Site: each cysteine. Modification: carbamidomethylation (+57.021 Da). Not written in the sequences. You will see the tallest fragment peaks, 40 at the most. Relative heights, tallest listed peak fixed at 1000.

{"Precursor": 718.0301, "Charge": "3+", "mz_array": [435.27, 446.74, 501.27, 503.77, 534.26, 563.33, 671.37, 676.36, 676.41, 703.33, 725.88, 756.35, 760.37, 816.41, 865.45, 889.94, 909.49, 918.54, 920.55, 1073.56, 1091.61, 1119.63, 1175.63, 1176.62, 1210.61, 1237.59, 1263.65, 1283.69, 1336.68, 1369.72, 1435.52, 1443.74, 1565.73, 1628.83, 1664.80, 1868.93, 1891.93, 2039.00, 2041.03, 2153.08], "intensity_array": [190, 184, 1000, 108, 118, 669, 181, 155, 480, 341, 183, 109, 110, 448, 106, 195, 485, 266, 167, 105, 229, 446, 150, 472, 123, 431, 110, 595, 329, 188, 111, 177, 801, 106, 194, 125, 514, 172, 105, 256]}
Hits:
1) LFNLVHQAYEVLSDPQTR, carrying a sodium ion in place of a proton (+21.982 Da) at an undetermined site - 40%
Ions assigned: {"y(4)": 501.27, "y(6)": 703.33, "y(7)": 816.41, "y(13)": 1565.73, "y(14)": 1664.80, "y(16)": 1891.93, "y(17)": 2039.00, "b(10)": 1237.59, "b(11)": 1336.68, "b(13)-NH3^2": 760.37}

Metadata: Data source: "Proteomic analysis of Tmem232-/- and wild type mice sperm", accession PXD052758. Organism: Mus musculus. Recorded for this sample: material: sperm from caudal epididymis; time: 8 weeks old; multiplexed genotypes: Tmem232 knockout and wild type. Enzyme: trypsin. Instrument | timsTOF Pro. Fragments with a clear isotope pattern were recalculated as singly charged ions.